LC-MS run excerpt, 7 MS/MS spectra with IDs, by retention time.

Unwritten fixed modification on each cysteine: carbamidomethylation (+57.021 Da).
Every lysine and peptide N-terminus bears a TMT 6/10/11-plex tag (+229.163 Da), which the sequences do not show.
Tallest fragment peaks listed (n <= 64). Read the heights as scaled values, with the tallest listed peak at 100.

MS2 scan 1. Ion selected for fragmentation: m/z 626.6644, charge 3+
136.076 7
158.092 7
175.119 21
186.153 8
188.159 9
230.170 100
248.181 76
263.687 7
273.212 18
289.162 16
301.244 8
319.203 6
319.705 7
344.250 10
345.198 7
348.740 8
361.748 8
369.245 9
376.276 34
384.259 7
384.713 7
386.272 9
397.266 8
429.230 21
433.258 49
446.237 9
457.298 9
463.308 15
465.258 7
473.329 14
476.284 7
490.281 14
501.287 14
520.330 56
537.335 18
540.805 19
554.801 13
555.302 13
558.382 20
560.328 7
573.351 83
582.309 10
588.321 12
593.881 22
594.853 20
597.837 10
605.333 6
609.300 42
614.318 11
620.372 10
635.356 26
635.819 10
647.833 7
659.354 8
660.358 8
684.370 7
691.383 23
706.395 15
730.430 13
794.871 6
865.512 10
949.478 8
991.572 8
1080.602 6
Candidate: RPAM(ox)LDNEADGSK
Reliability: near certain, 99%
Elemental formula: C72[13C]8H134N20[15N]2O27S
Monoisotopic mass: 1876.9719 Da
Error: -0.3 ppm
Matched intensity: 29%
Species: Rattus norvegicus
Measured neutral mass: 1876.971 Da
Marked peaks: 230.170 whole tag, 520.330 y3, 376.276 y1, 635.356 y4, 537.335 b3-NH3, 706.395 y5, 463.308 y2, 865.512 b6-CH4SO, 386.272 b1, 949.478 y7, 465.258 b6++, 684.370 b4-NH3, 605.333 precursor-CH4SO+++

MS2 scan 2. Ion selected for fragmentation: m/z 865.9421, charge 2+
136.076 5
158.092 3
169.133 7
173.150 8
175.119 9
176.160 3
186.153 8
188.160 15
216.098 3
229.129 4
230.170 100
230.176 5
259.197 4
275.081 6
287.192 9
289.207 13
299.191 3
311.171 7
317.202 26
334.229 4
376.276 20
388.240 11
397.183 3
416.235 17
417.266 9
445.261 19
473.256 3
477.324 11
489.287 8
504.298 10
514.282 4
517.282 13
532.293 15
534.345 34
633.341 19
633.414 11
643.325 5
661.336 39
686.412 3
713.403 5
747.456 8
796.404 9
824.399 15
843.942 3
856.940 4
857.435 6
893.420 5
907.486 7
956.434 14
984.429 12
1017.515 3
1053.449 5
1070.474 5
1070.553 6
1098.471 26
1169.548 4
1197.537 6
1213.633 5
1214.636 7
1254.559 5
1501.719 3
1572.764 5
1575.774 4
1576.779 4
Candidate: SQSEYCNVGTK
Reliability: near certain, 99%
Elemental formula: C67[13C]8H121N17[15N]2O25S
Monoisotopic mass: 1729.8711 Da
Error: -0.8 ppm
Matched intensity: 71%
Measured neutral mass: 1729.870 Da
Marked peaks: 230.170 whole tag, 661.336 b4, 534.345 y3, 1098.471 b7, 317.202 b1, 376.276 y1, 633.341 a4, 445.261 b2, 532.293 b3, 824.399 b5, 956.434 a6, 289.207 a1, 984.429 b6, 477.324 y2, 633.414 y4, 504.298 a3, 796.404 a5, 417.266 a2, 747.456 y5, 907.486 y6, 857.435 precursor-NH3++, 1197.537 b8, 275.081 int(CN), 1070.553 y7, 136.076 immonium Y, 1070.474 a7, 643.325 b4-H2O, 1254.559 b9, 1169.548 a8, 856.940 precursor-H2O++, 514.282 b3-H2O, 216.098 int(QS)

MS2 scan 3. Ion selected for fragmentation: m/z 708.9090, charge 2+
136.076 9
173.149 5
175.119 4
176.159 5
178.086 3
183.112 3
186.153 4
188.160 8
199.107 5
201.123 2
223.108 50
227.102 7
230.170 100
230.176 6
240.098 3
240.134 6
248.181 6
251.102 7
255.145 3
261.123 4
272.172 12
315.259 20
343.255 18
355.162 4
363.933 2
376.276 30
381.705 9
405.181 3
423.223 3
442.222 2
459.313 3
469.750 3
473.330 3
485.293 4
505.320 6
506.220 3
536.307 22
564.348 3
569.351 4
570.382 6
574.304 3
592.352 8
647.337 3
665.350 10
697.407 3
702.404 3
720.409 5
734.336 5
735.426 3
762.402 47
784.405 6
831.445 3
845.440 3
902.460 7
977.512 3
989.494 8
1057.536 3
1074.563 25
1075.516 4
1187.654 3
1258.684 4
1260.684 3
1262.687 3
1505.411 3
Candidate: LPEQQSEK
Reliability: near certain, 99%
Elemental formula: C56[13C]8H107N13[15N]2O20
Monoisotopic mass: 1415.8026 Da
Error: +0.6 ppm
Matched intensity: 42%
Species: Rattus norvegicus
Measured neutral mass: 1415.803 Da
Marked peaks: 230.170 whole tag, 376.276 y1, 1074.563 y7, 315.259 a1, 343.255 b1, 592.352 y3, 505.320 y2, 720.409 y4, 569.351 b3, 355.162 int(PEQ), 697.407 b4, 831.445 y5-NH3, 977.512 y6, 1057.536 y7-NH3, 702.404 y4-H2O

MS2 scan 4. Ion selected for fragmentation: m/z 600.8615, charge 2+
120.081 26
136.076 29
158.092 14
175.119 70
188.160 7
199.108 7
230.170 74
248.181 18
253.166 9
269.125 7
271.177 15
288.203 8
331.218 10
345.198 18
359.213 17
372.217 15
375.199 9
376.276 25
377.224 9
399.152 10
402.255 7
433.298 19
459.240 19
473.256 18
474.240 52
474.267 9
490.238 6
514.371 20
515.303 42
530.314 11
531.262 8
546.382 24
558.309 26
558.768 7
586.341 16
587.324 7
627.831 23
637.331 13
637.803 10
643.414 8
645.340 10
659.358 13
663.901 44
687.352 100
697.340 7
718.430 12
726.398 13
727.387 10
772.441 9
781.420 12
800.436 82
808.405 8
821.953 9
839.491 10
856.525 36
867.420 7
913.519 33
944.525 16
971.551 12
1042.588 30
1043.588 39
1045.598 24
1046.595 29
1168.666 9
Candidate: DNVELILR
Reliability: near certain, 99%
Elemental formula: C50[13C]4H94N13[15N]O16
Monoisotopic mass: 1199.7077 Da
Error: +0.6 ppm
Matched intensity: 42%
Species: Rattus norvegicus
Measured neutral mass: 1199.708 Da
Marked peaks: 687.352 b4, 800.436 b5, 230.170 whole tag, 175.119 y1, 856.525 y7, 913.519 b6, 558.309 b3, 514.371 y4, 459.240 b2, 345.198 b1, 271.177 y2-NH3, 158.092 y1-NH3, 659.358 a4, 530.314 a3, 772.441 a5, 643.414 y5, 288.203 y2

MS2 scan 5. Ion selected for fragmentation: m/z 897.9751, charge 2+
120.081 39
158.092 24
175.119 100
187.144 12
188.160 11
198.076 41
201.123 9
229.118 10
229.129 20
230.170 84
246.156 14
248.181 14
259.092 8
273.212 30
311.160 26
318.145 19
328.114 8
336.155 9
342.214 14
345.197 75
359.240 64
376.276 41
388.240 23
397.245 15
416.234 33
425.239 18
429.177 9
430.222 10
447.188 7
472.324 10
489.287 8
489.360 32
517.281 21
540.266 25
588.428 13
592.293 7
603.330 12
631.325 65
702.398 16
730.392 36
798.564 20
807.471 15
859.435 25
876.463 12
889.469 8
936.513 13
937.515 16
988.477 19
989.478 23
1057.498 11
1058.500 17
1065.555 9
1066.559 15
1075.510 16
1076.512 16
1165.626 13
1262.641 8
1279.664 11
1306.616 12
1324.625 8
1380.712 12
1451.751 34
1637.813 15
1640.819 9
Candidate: DATNVEESFTILAR
Reliability: near certain, 99%
Elemental formula: C75[13C]4H128N19[15N]O27
Monoisotopic mass: 1793.9362 Da
Error: -0.3 ppm
Matched intensity: 62%
Species: Rattus norvegicus
Measured neutral mass: 1793.936 Da
Marked peaks: 175.119 y1, 230.170 whole tag, 345.197 b1, 631.325 b4, 359.240 y3, 120.081 immonium F, 730.392 b5, 416.234 b2, 859.435 b6, 158.092 y1-NH3, 989.478 b7 isotope, 388.240 a2, 517.281 b3, 229.129 y2-NH3, 988.477 b7, 318.145 int(SFT-H2O), 1076.512 b8 isotope, 702.398 a5, 1075.510 b8, 807.471 y7, 246.156 y2, 342.214 y3-NH3, 936.513 y8, 603.330 a4, 1057.498 b8-H2O, 472.324 y4, 229.118 int(VE), 1065.555 y9, 201.123 int(VE-CO), 336.155 int(SFT), 259.092 int(EE), 489.287 a3, 889.469 precursor-NH3++

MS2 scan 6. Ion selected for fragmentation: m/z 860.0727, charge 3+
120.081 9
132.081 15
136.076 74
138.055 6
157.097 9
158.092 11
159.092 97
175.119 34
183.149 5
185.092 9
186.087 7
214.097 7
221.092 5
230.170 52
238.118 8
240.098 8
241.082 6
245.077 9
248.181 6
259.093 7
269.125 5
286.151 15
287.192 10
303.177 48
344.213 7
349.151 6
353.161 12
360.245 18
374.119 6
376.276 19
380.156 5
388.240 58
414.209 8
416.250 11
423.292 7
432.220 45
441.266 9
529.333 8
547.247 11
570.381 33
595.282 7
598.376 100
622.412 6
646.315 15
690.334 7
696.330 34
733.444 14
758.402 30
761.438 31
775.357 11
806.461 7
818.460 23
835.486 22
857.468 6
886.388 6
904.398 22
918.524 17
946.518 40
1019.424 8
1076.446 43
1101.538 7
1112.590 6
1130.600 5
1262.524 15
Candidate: GTPLYGQPSWWGDEEVDEQR
Reliability: near certain, 99%
Elemental formula: C112[13C]4H165N28[15N]O38
Monoisotopic mass: 2577.1975 Da
Error: -0.5 ppm
Matched intensity: 77%
Measured neutral mass: 2577.196 Da
Marked peaks: 598.376 b4, 159.092 immonium W, 136.076 immonium Y, 388.240 b2, 230.170 whole tag, 303.177 y2, 432.220 y3, 1076.446 y9, 946.518 b7, 175.119 y1, 570.381 a4, 761.438 b5, 818.460 b6, 904.398 y7, 360.245 a2, 918.524 a7, 1262.524 y10, 646.315 y5, 286.151 y2-NH3, 733.444 a5, 547.247 y4, 775.357 y6, 158.092 y1-NH3, 287.192 b1, 185.092 int(PS), 157.097 int(PS-CO), 245.077 int(DE), 414.209 y3-H2O, 1019.424 y8, 259.093 int(EE), 186.087 int(GQ), 374.119 int(DEE), 886.388 y7-H2O, 1112.590 b9-H2O, 241.082 int(EE-H2O), 349.151 int(YGQ), 1130.600 b9, 221.092 int(YG)

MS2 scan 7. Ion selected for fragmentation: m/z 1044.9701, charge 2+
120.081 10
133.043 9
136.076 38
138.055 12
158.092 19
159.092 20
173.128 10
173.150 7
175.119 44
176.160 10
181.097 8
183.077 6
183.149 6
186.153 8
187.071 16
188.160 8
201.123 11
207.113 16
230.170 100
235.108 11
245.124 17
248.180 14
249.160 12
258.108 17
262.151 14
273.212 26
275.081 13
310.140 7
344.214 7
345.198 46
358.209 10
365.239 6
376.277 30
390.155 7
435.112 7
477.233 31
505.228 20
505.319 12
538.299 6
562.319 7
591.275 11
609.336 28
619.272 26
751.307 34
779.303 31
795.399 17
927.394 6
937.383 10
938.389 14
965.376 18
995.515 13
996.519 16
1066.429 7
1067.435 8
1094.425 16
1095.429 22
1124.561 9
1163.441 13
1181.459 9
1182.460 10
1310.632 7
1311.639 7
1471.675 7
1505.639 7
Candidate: DCNCWESLGEAYLSR
Reliability: near certain, 99%
Elemental formula: C85[13C]4H134N23[15N]O30S2
Monoisotopic mass: 2087.9244 Da
Error: +0.6 ppm
Matched intensity: 75%
Measured neutral mass: 2087.926 Da
Marked peaks: 230.170 whole tag, 345.198 b1, 175.119 y1, 136.076 immonium Y, 751.307 a4, 477.233 a2, 779.303 b4, 609.336 y5, 619.272 b3, 505.228 b2, 159.092 immonium W, 158.092 y1-NH3, 965.376 b5, 258.108 int(GEA), 795.399 y7, 245.124 y2-NH3, 187.071 int(GE), 207.113 int(AY-CO), 996.519 y9 isotope, 1094.425 b6, 262.151 y2, 995.515 y9, 1163.441 b7-H2O, 275.081 int(CN), 591.275 a3, 235.108 int(AY), 201.123 int(SL), 358.209 y3-NH3, 173.128 int(SL-CO), 1182.460 b7 isotope, 937.383 a5, 1181.459 b7, 133.043 immonium C(cam), 1124.561 y10, 1067.435 a6 isotope, 1066.429 a6, 1311.639 y11 isotope, 435.112 int(CNC), 1310.632 y11, 538.299 y4

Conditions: Sample: Rattus norvegicus. Recorded for this sample: material: whole brain. Protease: trypsin. The instrument was Orbitrap Fusion, and the fragmentation method was HCD.